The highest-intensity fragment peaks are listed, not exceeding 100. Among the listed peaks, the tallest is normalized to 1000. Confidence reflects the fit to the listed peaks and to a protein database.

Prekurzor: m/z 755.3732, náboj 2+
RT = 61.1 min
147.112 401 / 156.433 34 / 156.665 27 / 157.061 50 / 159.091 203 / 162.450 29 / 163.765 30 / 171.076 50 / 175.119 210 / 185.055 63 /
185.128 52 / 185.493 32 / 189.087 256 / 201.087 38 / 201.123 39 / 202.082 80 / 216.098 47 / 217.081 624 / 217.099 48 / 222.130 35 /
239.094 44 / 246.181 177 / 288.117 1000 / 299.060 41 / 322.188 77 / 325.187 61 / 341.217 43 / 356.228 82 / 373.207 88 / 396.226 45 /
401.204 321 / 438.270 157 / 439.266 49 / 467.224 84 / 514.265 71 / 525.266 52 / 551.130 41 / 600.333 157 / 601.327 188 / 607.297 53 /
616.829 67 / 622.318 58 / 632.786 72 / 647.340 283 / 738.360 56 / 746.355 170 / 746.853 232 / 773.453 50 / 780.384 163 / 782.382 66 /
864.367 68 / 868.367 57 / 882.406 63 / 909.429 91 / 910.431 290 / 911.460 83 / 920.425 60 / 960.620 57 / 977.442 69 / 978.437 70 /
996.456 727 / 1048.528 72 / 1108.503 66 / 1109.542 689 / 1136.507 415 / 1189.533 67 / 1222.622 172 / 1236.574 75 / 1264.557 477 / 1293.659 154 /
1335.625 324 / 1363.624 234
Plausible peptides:
1. SEALLSESAPEQVK with a sodium ion in place of a proton (+21.982 Da); the site is not settled (0.90)
From protein: Senataxin (Setx, A0A8I5ZYQ6)
Species: Rattus norvegicus
Precursor neutral mass: 1508.732 Da
Peaks accounted for:
m/z 147.112: y(1)
m/z 246.181: y(2)
m/z 525.266: y(4)
m/z 622.318: y(5)
m/z 780.384: y(7)
m/z 909.429: y(8)
m/z 996.456: y(9)
m/z 1109.542: y(10)
m/z 1222.622: y(11)
m/z 1293.659: y(12)
m/z 647.340: y(12)²⁺
m/z 217.081: b(2)
m/z 288.117: b(3)
m/z 401.204: b(4)
m/z 601.327: b(6)
m/z 1136.507: b(11)
m/z 1264.557: b(12)
m/z 1363.624: b(13)
m/z 356.228: y(3)-H2O
m/z 978.437: y(9)-H2O
m/z 189.087: a(2)
m/z 373.207: a(4)
m/z 1108.503: a(11)
m/z 1236.574: a(12)
m/z 746.355: parent-H2O²⁺
m/z 746.853: parent-NH3²⁺
m/z 185.128: int AL
m/z 201.087: int EA
m/z 201.123: int LS

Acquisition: This sample is of Rattus norvegicus origin. The peptides result from digestion with trypsin. Instrument: Q Exactive; fragmentation: HCD.